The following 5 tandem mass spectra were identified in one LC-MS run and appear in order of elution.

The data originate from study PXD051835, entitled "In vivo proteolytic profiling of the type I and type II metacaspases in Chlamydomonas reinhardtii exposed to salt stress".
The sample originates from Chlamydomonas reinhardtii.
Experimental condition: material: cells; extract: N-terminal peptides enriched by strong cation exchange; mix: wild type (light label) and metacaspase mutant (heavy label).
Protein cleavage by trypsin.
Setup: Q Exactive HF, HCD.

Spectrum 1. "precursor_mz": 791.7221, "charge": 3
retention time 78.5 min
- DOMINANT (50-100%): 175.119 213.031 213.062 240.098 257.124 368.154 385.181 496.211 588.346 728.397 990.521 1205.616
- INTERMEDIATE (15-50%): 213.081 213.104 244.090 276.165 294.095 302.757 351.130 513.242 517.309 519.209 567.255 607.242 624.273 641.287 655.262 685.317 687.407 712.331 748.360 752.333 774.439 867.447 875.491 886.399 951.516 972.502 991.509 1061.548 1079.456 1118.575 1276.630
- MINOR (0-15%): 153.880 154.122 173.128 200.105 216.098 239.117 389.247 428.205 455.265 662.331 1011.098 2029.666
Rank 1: QQQQQQQQAASGADTSVAQITR selected as M+1, probability 90%
Calculated monoisotopic mass: 2371.1476 Da | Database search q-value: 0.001 | Protein's organism: Chlamydomonas reinhardtii | Precursor neutral mass: 2372.144 Da (M+1 peak)
Peak annotations: y1 = 175.119, int ASG = 216.098, b2-H2O = 239.117, b2-NH3 = 240.098, int GAD = 244.090, b2 = 257.124, y2 = 276.165, b3-NH3 = 368.154, b3 = 385.181, y3 = 389.247, b4-NH3 = 496.211, b4 = 513.242, y4 = 517.309, y5 = 588.346, b5-NH3 = 624.273, y6 = 687.407, b6-NH3 = 752.333, y7 = 774.439, y8 = 875.491, y9-H2O = 972.502, y9 = 990.521, y10 = 1061.548, y11 = 1118.575, y12 = 1205.616, y13 = 1276.630

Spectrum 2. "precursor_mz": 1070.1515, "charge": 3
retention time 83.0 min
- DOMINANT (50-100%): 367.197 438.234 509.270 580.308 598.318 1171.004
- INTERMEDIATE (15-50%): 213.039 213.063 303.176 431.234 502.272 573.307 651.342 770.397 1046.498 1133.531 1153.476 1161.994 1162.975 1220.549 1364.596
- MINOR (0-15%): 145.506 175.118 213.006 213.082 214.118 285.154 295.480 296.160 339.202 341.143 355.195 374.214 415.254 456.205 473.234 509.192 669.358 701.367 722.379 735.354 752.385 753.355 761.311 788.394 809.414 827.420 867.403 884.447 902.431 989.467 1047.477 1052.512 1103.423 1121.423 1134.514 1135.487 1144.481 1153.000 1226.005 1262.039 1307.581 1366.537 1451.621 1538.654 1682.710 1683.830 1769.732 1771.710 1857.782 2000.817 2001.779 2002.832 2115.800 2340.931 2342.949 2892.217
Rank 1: Q(deam)LAAAAAAAQPQDGSSSGSSSGSSSGSNSGAAAGAGAR, probability 90%
Calculated monoisotopic mass: 3207.4260 Da | Protein's organism: Chlamydomonas reinhardtii | Precursor neutral mass: 3207.433 Da
Peak annotations: y1 = 175.118, int AAA = 214.118, int AAAA = 285.154, b3-H2O = 296.160, y3 = 303.176, int PQD = 341.143, b4-H2O = 367.197, y4 = 374.214, y5 = 431.234, b5-H2O = 438.234, y6 = 502.272, b6-H2O = 509.270, y7 = 573.307, b7-H2O = 580.308, b7 = 598.318, b8-H2O = 651.342, b8 = 669.358, y9 = 701.367, b9-H2O = 722.379, y19-NH3^2+ = 761.311, y10-H2O = 770.397, y10 = 788.394, y11-H2O = 884.447, y11 = 902.431, y12 = 989.467, y13 = 1046.498, y14 = 1133.531, y28-H2O^2+ = 1161.994, y28^2+ = 1171.004, y15 = 1220.549, y29-H2O^2+ = 1226.005, y30-NH3^2+ = 1262.039, y16 = 1307.581, y17 = 1364.596, y18 = 1451.621, y19 = 1538.654, y21 = 1682.710, y22 = 1769.732, y25 = 2000.817, y28 = 2340.931

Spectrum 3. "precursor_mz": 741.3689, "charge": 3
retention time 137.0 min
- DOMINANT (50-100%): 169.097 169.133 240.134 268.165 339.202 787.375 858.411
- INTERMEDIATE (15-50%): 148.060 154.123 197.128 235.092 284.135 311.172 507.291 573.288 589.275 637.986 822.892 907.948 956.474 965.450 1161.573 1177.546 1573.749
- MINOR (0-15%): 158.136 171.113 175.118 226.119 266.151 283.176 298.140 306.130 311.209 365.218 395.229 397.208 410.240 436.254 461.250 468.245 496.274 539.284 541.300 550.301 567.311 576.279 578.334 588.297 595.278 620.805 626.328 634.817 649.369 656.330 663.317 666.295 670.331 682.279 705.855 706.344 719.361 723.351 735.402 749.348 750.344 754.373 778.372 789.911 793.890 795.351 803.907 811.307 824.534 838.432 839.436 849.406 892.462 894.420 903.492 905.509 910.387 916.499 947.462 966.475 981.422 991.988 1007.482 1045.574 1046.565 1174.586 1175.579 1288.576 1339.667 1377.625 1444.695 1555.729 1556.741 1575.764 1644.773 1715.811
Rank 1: AAPAPVAAPVAEPVAVEAPAVASE + a calcium ion in place of two protons (+37.947 Da) (site open), probability 90%
Protein's organism: Chlamydomonas reinhardtii | Precursor neutral mass: 2221.085 Da
Peak annotations: y1 = 148.060, y2 = 235.092, b3 = 240.134, int PAP = 266.151, int APV = 268.165, a4 = 283.176, int AEP = 298.140, y3 = 306.130, b4 = 311.172, int APVA = 339.202, int PAPV = 365.218, int PVAE = 397.208, int PAPVA = 436.254, b6 = 507.291, y6 = 573.288, b7 = 578.334, b8 = 649.369, y8 = 811.307, y9 = 910.387, y10 = 981.422, b12 = 1045.574, y12 = 1177.546, y13-H2O = 1288.576, y14 = 1377.625, y16-H2O = 1555.729, y16-H2O isotope = 1556.741, y16 = 1573.749, y17 = 1644.773, y18 = 1715.811

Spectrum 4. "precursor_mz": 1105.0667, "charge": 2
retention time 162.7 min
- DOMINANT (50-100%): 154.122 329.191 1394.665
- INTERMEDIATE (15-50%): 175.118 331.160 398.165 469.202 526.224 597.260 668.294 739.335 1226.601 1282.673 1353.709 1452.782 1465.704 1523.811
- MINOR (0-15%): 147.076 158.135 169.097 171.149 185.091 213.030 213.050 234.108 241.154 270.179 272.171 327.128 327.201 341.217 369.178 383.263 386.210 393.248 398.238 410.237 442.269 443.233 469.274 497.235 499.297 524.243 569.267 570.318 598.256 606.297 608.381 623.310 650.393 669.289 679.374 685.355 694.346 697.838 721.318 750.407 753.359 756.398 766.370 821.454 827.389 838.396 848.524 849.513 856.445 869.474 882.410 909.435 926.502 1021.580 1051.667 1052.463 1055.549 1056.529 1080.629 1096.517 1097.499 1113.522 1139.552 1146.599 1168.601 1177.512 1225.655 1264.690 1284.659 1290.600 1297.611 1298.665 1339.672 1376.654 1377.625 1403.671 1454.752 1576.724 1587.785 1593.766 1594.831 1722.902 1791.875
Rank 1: Q(deam)ASGAAGAAAVAGGLEGLAGEGLPGR, probability 90%
Calculated monoisotopic mass: 2208.1135 Da | Protein's organism: Chlamydomonas reinhardtii | Precursor neutral mass: 2208.119 Da
Peak annotations: y1 = 175.118, b4-H2O = 327.128, y3 = 329.191, b5-H2O = 398.165, y4 = 442.269, b6-H2O = 469.202, y5 = 499.297, b7-H2O = 526.224, b8-H2O = 597.260, b9-H2O = 668.294, b9-NH3 = 669.289, y7 = 685.355, b10-H2O = 739.335, y8 = 756.398, b11-H2O = 838.396, y9 = 869.474, b12-H2O = 909.435, y10 = 926.502, y11 = 1055.549, y13 = 1225.655, y14 = 1282.673, y15 = 1353.709, y16 = 1452.782, y17 = 1523.811, y18 = 1594.831, y20 = 1722.902

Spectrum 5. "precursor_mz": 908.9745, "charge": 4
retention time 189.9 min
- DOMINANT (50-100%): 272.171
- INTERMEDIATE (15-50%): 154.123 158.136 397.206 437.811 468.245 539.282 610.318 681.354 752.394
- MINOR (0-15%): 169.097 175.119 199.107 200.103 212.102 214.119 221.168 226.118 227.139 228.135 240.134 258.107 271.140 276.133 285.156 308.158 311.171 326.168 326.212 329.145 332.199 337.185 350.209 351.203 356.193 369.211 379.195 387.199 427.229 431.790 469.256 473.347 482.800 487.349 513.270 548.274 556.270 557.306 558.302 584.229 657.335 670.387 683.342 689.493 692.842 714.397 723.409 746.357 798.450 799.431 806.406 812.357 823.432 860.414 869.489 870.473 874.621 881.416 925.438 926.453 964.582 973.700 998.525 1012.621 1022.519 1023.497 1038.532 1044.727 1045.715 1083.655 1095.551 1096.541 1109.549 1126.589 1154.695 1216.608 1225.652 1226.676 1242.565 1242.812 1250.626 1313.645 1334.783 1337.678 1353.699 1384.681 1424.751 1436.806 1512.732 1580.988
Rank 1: Q(deam)LTAAAAAAAAPPGVGMQELLGFAAQVQEAQLGLDPR, probability 85%; alternatively QLTAAAAAAAAPPGVGMQELLGFAAQVQEAQLGLDPR selected as M+1, probability 5%
Either deamidation, or the instrument picked a heavier isotope.
Calculated monoisotopic mass: 3631.8668 Da | Protein's organism: Chlamydomonas reinhardtii | Precursor neutral mass: 3631.869 Da
Peak annotations (first sequence): int AP = 169.097, y1 = 175.119, int AQ = 200.103, int AAA = 214.119, int QV = 228.135, int AAP = 240.134, int QE = 258.107, int AAQ = 271.140, y2 = 272.171, int GFA = 276.133, int AAAA = 285.156, int AAAP = 311.171, b3-H2O = 326.168, int QEA = 329.145, int AAPP = 337.185, int PPGV = 351.203, int QVQ = 356.193, y3 = 387.199, b4-H2O = 397.206, int AQVQ = 427.229, b5-H2O = 468.245, b6-H2O = 539.282, y5 = 557.306, b7-H2O = 610.318, y6 = 670.387, b8-H2O = 681.354, b9-H2O = 752.394, y7 = 798.450, b10-H2O = 823.432, y8 = 869.489, y9 = 998.525, y10-NH3 = 1109.549, y10 = 1126.589, y11 = 1225.652, y12 = 1353.699, y13 = 1424.751